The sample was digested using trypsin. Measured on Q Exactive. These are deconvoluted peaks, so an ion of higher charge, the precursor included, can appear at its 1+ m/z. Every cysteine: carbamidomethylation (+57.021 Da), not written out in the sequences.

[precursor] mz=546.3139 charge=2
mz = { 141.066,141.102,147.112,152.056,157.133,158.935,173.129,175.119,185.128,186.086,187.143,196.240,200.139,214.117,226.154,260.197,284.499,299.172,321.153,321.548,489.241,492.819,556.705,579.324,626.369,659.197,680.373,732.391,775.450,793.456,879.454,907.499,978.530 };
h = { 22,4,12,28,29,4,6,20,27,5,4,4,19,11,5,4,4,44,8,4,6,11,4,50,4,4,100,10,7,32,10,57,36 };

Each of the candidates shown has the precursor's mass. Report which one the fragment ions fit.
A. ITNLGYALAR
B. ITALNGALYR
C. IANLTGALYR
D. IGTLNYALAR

C, that is, IANLTGALYR.

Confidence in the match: 0.99
Peak assignments: {"175.119": "y1", "579.324": "y5", "680.373": "y6", "793.456": "y7", "907.499": "y8", "978.530": "y9", "185.128": "b2", "299.172": "b3", "321.153": "y2-NH3", "775.450": "y7-H2O", "157.133": "a2", "186.086": "internal-AN"}